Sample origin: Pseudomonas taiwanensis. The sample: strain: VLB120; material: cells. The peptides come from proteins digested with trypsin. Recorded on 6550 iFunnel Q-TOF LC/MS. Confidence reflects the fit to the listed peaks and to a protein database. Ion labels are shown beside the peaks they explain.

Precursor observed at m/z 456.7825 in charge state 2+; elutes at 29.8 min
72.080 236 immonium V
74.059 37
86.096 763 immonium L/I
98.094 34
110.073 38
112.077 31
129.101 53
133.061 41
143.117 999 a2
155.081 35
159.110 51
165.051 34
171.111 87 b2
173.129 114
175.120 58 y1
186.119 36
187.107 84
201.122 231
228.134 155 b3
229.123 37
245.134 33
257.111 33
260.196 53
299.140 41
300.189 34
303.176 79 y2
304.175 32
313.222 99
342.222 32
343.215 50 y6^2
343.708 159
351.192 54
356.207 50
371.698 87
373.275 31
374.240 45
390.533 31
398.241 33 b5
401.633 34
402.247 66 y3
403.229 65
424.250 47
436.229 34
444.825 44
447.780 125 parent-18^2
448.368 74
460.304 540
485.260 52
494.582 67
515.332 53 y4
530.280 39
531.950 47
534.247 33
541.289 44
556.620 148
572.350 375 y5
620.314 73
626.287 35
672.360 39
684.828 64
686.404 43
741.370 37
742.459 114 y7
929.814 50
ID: GLGLGLVQR
Certainty: 0.99
Theoretical neutral mass: 911.5553 Da; Precursor error: -5.3 ppm; Share of listed intensity explained: 49%; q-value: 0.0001